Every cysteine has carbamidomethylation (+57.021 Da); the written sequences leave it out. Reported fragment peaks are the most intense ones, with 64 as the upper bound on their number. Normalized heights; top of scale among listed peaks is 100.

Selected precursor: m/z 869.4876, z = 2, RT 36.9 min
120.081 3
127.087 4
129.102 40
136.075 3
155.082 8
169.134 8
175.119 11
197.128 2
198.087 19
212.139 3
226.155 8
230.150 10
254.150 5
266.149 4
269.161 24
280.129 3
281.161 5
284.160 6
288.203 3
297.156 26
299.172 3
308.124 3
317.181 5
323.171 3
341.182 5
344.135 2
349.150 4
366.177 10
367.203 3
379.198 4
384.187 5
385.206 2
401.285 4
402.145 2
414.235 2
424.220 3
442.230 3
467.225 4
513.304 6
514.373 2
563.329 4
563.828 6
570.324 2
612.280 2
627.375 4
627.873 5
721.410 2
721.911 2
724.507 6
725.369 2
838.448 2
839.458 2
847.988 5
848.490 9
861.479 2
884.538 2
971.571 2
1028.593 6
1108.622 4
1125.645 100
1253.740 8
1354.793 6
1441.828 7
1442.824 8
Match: (carb)-GPVSTKPGSCPIILIR [0.99]
Modified residues: carbamylation on the N-terminus
Matched intensity: 74%
Bond coverage: 13 of 15
Protein: Elafin (PI3, P19957)
Residues: 67-82
Measured neutral mass: 1736.961 Da
Order not fixed by the main ion series: G1-P2, P11-I12
Peak labels: y10 at 1125.645; b3 at 297.156; a3 at 269.161; b2 at 198.087; y1 at 175.119; internal-TK at 230.150; b4-H2O at 366.177; y11 at 1253.740; internal-KP at 226.155; internal-PV-CO at 169.134; y13 iso1 at 1442.824; internal-PG at 155.082; y13 at 1441.828; y9 at 1028.593; y12 at 1354.793; internal-PVS at 284.160; internal-PVSTK at 513.304; y6 at 724.507; y11++ iso1 at 627.873; b4 at 384.187; internal-STK at 317.181; internal-PVS-H2O at 266.149; y11++ at 627.375; y3 at 401.285; y10++ at 563.329; internal-PG-CO at 127.087; b5-H2O at 467.225; y10-NH3 at 1108.622; internal-TK-H2O at 212.139; y2 at 288.203; internal-STK-H2O at 299.172; y8 at 971.571; y7 at 884.538; internal-PVST at 385.206; internal-PV at 197.128; internal-PGSCPI at 612.280; y4 at 514.373; y13++ iso1 at 721.911; internal-PGSC at 402.145; internal-STKP at 414.235; y13++ at 721.410

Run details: The biological source of the sample is Homo sapiens. The sample: material: lung tissue; clinical group: lung squamous cell carcinoma tumor; method: label-free LC-MS/MS, Q Exactive, basic reversed-phase fractionation; fraction: bRPLC fraction 06. Proteolysis was carried out with trypsin. Acquired with HCD fragmentation.